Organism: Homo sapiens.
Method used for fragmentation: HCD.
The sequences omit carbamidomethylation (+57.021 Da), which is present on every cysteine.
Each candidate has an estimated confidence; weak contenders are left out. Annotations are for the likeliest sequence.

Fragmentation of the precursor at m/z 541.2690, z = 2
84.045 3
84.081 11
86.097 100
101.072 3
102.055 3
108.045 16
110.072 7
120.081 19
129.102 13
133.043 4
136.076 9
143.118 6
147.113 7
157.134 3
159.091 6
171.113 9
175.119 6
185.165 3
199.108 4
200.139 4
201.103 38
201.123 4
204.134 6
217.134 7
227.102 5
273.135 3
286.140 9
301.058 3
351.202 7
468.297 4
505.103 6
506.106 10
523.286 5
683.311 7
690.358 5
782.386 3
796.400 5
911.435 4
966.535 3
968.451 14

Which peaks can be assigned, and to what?
Imm-K-NH3 84.081, Imm-L/I 86.097, Imm-F 120.081, y(1)-H2O 129.102, Imm-C(cam) 133.043, a(2) 143.118, y(1) 147.113, b(2) 171.113, y(2) 204.134, b(3) 286.140, y(3) 351.202, y(5) 523.286, y(7) 796.400, y(8) 911.435, y(9) 968.451

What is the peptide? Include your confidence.
- IGDLCTAFGK - 0.99

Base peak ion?
The peak at m/z 86.097 is assigned to Imm-L/I, which represents the immonium ion of leucine or isoleucine.

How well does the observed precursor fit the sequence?
Since the calculated m/z is 541.2710, the error works out to -3.6 ppm.

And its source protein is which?
Importin subunit beta-1 (KPNB1, Q14974), residues 822 to 831.

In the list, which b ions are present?
b2 and b3.